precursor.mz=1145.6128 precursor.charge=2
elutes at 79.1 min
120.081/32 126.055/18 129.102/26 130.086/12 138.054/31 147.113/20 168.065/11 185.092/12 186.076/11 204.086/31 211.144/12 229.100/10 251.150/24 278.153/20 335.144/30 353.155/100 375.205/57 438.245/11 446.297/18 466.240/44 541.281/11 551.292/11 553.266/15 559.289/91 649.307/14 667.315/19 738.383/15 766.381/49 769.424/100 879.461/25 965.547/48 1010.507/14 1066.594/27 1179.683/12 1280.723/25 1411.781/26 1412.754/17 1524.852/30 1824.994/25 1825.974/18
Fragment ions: 147.113: y1 +K | 278.153: y2 +M | 375.205: y3 +P | 559.289: y5 +PS | 769.424: y7 +PL | 965.547: y9 +PV | 1066.594: y10 +T | 1179.683: y11 +L | 1280.723: y12 +T | 1524.852: y14 +LM | 1824.994: y17 +SNV | 353.155: b3 +SQH | 466.240: b4 +L | 553.266: b5 +S | 667.315: b6 +N | 766.381: b7 +V | 879.461: b8 +L | 1010.507: b9 +M | 129.102: y1-H2O | 130.086: y1-NH3 | 541.281: y5-H2O | 335.144: b3-H2O | 649.307: b6-H2O | 438.245: a4 | 738.383: a7 | 185.092: internal PS | 211.144: internal PL | 229.100: internal PM | 251.150: internal HL
ID: SQHLSNVLMTLTPVPLPSPMK, probability 0.99
Chemical formula: C102H172N26O29S2
Calculated monoisotopic mass: 2289.2225 Da
Backbone bonds with an ion: 15 of 20
Residues the ladder does not order: S1-H3, P13-V14, P15-L16, P17-S18

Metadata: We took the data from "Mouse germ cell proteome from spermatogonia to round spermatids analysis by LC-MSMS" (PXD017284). Sampled organism(s): Mus musculus. Proteolysis was carried out with trypsin. Precursors were fragmented using HCD; instrument: Q Exactive HF.